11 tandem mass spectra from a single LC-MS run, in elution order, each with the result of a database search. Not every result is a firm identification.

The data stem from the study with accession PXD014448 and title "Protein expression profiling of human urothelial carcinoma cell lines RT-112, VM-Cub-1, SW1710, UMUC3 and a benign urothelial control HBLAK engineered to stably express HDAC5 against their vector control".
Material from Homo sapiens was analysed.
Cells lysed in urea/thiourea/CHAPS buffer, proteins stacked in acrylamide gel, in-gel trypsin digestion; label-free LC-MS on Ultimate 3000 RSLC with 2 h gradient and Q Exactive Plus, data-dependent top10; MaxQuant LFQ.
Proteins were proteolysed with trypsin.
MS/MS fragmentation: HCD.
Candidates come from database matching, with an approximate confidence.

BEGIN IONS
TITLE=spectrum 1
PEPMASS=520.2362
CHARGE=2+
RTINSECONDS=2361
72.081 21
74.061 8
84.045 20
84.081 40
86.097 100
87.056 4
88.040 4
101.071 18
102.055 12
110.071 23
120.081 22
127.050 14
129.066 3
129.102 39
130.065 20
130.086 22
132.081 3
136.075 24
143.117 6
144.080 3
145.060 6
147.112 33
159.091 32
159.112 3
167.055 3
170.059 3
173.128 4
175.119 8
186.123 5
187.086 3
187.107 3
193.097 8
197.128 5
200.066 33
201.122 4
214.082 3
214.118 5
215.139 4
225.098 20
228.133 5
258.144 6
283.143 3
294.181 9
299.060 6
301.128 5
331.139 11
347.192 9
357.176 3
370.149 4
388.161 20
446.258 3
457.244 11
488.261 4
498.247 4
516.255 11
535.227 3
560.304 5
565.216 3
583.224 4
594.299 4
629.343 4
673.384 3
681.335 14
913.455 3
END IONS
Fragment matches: Imm-K-NH3 at 84.081, Imm-D at 88.040, Imm-H at 110.071, Imm-F at 120.081, y1-H2O at 129.102, y1-NH3 at 130.086, Imm-Y at 136.075, a1 at 145.060, y1 at 147.112, Imm-W at 159.091, y2 at 294.181, a2 at 331.139, internal-SHY-H2O at 370.149, internal-SHY at 388.161, y3 at 457.244, internal-SHYF at 535.227, b4-H2O at 565.216, b4 at 583.224, y4 at 594.299, y5 at 681.335
Likeliest peptide: [Carbamidomethyl]-DWSHYFK
Match probability: 0.70
Alternatives: anything else, 0.30

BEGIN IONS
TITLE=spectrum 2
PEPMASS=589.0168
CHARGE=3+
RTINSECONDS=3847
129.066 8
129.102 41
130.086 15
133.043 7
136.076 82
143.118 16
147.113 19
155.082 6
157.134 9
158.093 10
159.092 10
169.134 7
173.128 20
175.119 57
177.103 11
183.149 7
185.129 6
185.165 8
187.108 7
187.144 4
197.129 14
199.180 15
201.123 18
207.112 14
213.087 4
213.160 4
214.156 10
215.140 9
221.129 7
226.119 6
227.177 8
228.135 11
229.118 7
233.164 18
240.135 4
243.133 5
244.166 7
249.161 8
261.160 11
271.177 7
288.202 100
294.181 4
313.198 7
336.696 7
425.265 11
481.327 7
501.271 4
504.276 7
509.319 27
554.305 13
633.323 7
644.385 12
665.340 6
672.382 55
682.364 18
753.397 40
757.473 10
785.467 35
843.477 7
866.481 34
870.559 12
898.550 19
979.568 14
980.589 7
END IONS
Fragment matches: Imm-Y at 136.076, internal-LA-CO at 157.134, y1-NH3 at 158.093, internal-VP-CO at 169.134, y1 at 175.119, internal-LA at 185.129, internal-VP at 197.129, internal-LL-CO at 199.180, internal-LL at 227.177, y2-NH3 at 271.177, y2 at 288.202, b3 at 313.198, b6²⁺ at 336.696, y3 at 425.265, a5 at 481.327, b5 at 509.319, y4 at 554.305, a6 at 644.385, y5-NH3 at 665.340, b6 at 672.382, y5 at 682.364, y6 at 753.397, a7 at 757.473, b7 at 785.467, y7 at 866.481, a8 at 870.559, b8 at 898.550, y8 at 979.568
Likeliest peptide: RGVPVYLLLAQEHLR via the M+1 peak
Match probability: 0.99
Calculated monoisotopic mass: 1763.0206 Da
Bond coverage: 11 of 14
From protein: Protein FAM83C (FAM83C, Q9BQN1)
Protein's organism: Homo sapiens
Order taken from the database: R1-V3, P4-V5

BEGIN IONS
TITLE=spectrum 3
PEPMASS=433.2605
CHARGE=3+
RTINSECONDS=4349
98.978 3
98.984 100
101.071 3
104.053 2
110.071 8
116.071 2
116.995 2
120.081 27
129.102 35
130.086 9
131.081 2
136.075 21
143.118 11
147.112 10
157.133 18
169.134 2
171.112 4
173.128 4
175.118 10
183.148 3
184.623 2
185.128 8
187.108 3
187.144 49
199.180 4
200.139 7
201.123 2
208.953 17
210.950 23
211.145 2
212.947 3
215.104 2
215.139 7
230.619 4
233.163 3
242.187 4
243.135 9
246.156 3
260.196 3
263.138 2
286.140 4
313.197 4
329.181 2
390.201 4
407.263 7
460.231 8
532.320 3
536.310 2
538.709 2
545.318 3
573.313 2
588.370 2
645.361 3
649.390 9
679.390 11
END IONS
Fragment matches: y1-H2O at 129.102, y1-NH3 at 130.086, y1 at 147.112, y3²⁺ at 187.144, y2-H2O at 242.187, y2 at 260.196, y8²⁺ at 407.263, y10²⁺ at 536.310
Likeliest peptide: KPEEIRGGGLLK via the M+1 peak
Match probability: 0.75
Alternatives: anything else, 0.25

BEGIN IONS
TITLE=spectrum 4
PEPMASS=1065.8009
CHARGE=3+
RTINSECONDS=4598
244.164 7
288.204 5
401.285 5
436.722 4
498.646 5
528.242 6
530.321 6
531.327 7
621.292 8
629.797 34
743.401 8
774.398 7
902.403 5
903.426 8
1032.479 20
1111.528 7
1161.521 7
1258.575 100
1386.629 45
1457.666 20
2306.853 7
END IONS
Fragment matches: y2 at 288.204, y3 at 401.285, y4 at 530.321, y4 iso1 at 531.327, y10²⁺ at 629.797, y6 at 774.398, y7 at 903.426, y8 at 1032.479, y9 at 1161.521, y10 at 1258.575, y12 at 1386.629, y13 at 1457.666
Likeliest peptide: DNSTASASLASN[Deamidated]GTSGGQEAGAPEEEEDELLR via the M+2 peak
Match probability: 0.70
Alternatives: DN[Deamidated]STASASLASNGTSGGQEAGAPEEEEDELLR via the M+2 peak, 0.15; anything else, 0.15
From protein: Remodeling and spacing factor 1 (RSF1, Q96T23)
Protein's organism: Homo sapiens

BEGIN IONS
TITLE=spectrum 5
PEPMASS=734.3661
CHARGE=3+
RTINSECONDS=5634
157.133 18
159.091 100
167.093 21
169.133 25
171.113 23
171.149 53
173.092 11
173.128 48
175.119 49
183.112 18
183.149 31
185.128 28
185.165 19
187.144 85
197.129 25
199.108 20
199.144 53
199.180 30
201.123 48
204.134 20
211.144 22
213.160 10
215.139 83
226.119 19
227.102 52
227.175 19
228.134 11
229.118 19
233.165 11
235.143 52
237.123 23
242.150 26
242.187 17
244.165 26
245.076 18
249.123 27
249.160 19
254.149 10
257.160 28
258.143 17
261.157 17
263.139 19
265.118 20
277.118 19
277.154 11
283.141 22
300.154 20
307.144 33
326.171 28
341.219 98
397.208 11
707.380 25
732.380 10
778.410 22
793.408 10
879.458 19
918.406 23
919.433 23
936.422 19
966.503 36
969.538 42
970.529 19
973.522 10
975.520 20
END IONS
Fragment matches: a2 at 173.128, y1 at 175.119, b2-H2O at 183.112, b2 at 201.123, y8 at 970.529
Likeliest peptide: LSLGQGDSTEAATEERGPRAR
Match probability: 0.20
Alternatives: [Carbamidomethyl]-VGSHPEGGASWLSTAANFLSR, 0.15; VGSH[Carbamidomethyl]PEGGASWLSTAANFLSR, 0.10; anything else, 0.55

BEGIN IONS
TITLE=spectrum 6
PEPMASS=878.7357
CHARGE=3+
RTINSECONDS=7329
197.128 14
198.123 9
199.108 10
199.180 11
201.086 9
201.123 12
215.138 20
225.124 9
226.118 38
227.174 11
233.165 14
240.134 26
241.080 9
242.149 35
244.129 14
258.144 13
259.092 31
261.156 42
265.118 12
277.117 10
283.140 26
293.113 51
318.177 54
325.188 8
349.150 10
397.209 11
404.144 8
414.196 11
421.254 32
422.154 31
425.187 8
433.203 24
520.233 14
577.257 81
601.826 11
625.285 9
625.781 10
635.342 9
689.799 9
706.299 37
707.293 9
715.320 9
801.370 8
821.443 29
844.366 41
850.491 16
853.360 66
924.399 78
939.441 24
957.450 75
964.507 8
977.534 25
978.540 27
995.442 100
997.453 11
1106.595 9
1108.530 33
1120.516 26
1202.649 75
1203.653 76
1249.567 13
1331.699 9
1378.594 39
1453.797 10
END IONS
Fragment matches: internal-AE at 201.086, internal-EK-H2O at 240.134, internal-EE-H2O at 241.080, y2-NH3 at 244.129, internal-EK at 258.144, internal-EE at 259.092, y2 at 261.156, internal-YE-CO at 265.118, internal-EF at 277.117, internal-YE at 293.113, y3 at 318.177, internal-YEE-H2O at 404.144, internal-YEE at 422.154, y4 at 433.203, y5 at 520.233, y6 at 577.257, b11²⁺ at 625.285, b11²⁺ iso1 at 625.781, b12²⁺ at 689.799, y7 at 706.299, b7 at 715.320, b8 at 844.366, y8 at 853.360, y9 at 924.399, b9-H2O at 939.441, b9 at 957.450, y10 at 995.442, y11 at 1108.530, b10 at 1120.516, b11 at 1249.567, b12 at 1378.594
Likeliest peptide: EDEKAAAEIYEEFLAAFEGSDGNK via the M+1 peak
Match probability: 0.98
Calculated monoisotopic mass: 2632.1817 Da
Bond coverage: 16 of 23
From protein: U2 snRNP-associated SURP motif-containing protein (U2SURP, O15042)
Protein's organism: Homo sapiens
Order taken from the database: E1-A7, N23-K24

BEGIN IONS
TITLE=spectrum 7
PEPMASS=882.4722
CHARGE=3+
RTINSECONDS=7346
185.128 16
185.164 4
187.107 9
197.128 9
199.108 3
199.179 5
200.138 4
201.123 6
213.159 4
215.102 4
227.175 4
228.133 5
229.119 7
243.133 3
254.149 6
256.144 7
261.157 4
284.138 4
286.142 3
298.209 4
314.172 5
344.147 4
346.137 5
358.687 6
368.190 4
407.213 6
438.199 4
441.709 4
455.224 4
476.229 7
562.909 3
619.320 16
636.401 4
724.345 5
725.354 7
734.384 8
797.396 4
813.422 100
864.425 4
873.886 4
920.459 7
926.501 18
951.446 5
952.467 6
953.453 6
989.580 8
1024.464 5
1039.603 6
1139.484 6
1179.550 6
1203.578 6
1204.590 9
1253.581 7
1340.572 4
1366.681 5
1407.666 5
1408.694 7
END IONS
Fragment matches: internal-AL at 185.128, internal-VL-CO at 185.164, internal-DV-CO at 187.107, internal-LI-CO at 199.179, internal-VL at 213.159, internal-DV at 215.102, internal-LI at 227.175, y6²⁺ at 358.687, b4 at 368.190, y7²⁺ at 407.213, b5-NH3 at 438.199, b5 at 455.224, y5 at 619.320, y7 at 813.422, y8 at 926.501, b10 at 951.446, b12 at 1179.550, b14 at 1407.666
Likeliest peptide: QAPASPQEAALDLDVVLIPPPEAFR via the M+1 peak
Match probability: 0.90
Calculated monoisotopic mass: 2643.3908 Da
Bond coverage: 9 of 24
From protein: Specifically androgen-regulated gene protein (SARG, Q9BW04)
Protein's organism: Homo sapiens
Order taken from the database: Q1-A4, P6-A10, L11-D12, L13-D14, V15-L17, P21-R25

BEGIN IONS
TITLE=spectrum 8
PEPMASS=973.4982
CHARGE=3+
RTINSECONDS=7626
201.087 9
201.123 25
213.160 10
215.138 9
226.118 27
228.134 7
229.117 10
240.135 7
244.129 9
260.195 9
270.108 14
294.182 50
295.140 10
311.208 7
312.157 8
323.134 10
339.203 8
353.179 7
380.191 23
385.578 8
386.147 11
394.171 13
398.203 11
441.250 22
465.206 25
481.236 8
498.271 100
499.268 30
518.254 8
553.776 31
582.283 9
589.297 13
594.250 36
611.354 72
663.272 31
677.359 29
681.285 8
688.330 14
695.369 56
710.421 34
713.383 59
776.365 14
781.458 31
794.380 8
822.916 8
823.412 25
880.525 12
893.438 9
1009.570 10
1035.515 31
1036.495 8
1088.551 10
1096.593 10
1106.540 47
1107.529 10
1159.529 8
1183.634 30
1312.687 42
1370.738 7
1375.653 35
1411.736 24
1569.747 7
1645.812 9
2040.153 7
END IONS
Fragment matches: none made
Likeliest peptide: unassigned

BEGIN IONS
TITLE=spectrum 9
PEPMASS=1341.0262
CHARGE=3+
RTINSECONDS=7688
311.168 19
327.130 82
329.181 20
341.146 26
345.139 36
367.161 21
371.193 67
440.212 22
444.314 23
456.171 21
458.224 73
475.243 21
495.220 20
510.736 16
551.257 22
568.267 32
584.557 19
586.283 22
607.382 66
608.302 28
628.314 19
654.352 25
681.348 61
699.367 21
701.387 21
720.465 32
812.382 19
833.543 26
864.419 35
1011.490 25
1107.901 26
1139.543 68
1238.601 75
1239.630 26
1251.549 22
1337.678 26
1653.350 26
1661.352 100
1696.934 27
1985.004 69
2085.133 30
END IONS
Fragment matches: internal-QES-H2O at 327.130, internal-SQL at 329.181, internal-PDQ at 341.146, internal-QES at 345.139, internal-PGPD at 367.161, b3 at 371.193, b4-H2O at 440.212, y4 at 444.314, b4 at 458.224, internal-PGPDQ at 495.220, b5-H2O at 568.267, b5 at 586.283, y5 at 607.382, internal-PGPDQL at 608.302, b6 at 699.367, y6 at 720.465, y7 at 833.543, y28²⁺ at 1661.352
Likeliest peptide: LQESQLPGPDQLQQFQVVC[Carbamidomethyl]ETEEDKFLLLYALLK via the M+1 peak
Match probability: 0.90
Calculated monoisotopic mass: 4019.0602 Da
Bond coverage: 8 of 33
From protein: Probable ATP-dependent RNA helicase DDX56 (DDX56, Q9NY93)
Protein's organism: Homo sapiens
Order taken from the database: L1-E3, P7-L27, A31-K34

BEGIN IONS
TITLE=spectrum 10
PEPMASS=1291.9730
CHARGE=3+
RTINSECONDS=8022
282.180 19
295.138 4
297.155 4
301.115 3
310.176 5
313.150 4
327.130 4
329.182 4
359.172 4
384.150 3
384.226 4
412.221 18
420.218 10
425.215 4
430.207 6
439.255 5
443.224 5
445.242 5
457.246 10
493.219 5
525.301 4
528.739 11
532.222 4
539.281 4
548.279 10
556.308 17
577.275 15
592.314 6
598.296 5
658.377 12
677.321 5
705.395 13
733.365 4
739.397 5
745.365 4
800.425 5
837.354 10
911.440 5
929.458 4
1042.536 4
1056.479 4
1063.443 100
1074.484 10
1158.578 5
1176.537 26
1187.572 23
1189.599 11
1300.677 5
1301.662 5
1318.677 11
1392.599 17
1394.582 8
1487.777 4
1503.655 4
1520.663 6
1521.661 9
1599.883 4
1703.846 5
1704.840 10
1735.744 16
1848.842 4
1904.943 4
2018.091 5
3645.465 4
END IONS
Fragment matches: internal-PLA at 282.180, b3-H2O at 297.155, internal-LSQ at 329.182, internal-PNF at 359.172, y4 at 420.218, b4-H2O at 425.215, internal-PNFA at 430.207, b4 at 443.224, internal-PLAY at 445.242, y9²⁺ at 532.222, b5-NH3 at 539.281, y5 at 548.279, b5 at 556.308, internal-PNFAF at 577.275, internal-PLAYF at 592.314, y6 at 677.321, internal-PLAYFL at 705.395, y7 at 837.354, y9 at 1063.443, y10 at 1176.537, b12-H2O at 1300.677, b12-NH3 at 1301.662, b12 at 1318.677, y12 at 1392.599, y13-NH3 at 1503.655, y13 at 1520.663, y13 iso1 at 1521.661, y15 at 1735.744, y16 at 1848.842
Likeliest peptide: NLSQLPNFAFSVPLAYFLLSQQTDLPEC[Carbamidomethyl]EQSSAR via the M+3 peak
Match probability: 0.90
Calculated monoisotopic mass: 3869.8934 Da
Bond coverage: 13 of 33
From protein: Ribosome quality control complex subunit TCF25 (TCF25, Q9BQ70)
Protein's organism: Homo sapiens
Order taken from the database: N1-Q4, P6-V12, P13-L18, S20-Q21, T23-D24, P26-E27, S31-R34

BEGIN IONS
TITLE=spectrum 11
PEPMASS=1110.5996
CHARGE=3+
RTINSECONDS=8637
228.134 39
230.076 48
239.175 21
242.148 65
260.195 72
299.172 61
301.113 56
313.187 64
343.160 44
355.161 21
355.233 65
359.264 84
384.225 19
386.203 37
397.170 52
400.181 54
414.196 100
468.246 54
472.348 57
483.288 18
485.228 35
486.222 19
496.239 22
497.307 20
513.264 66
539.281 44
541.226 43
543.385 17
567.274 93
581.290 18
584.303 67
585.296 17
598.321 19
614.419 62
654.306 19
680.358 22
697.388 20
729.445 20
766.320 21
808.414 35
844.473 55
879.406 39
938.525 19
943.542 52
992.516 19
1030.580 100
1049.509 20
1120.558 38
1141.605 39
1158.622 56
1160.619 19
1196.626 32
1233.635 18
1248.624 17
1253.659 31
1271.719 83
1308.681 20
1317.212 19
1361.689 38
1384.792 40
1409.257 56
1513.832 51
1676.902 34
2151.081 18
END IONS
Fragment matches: internal-NL at 228.134, internal-DN at 230.076, internal-IQ at 242.148, y2 at 260.195, internal-NLA at 299.172, internal-ADN at 301.113, internal-AIQ at 313.187, internal-DNL at 343.160, internal-IQL at 355.233, y3 at 359.264, internal-QLAA at 384.225, b4 at 400.181, internal-ADNL at 414.196, y4 at 472.348, b5-NH3 at 496.239, b5 at 513.264, y5 at 543.385, b6-NH3 at 567.274, b6 at 584.303, y6 at 614.419, b7-NH3 at 680.358, b7 at 697.388, y7 at 729.445, b8-NH3 at 808.414, y8 at 844.473, b9 at 938.525, y9 at 943.542, y10 at 1030.580, y11-NH3 at 1141.605, y11 at 1158.622, y21²⁺ at 1160.619, y12 at 1271.719, y13 at 1384.792, y14 at 1513.832, y15 at 1676.902
Likeliest peptide: VADNLAIQLAAVTEDKYEILQSVDDAAIVIK via the M+1 peak
Match probability: 0.40
Alternatives: anything else, 0.60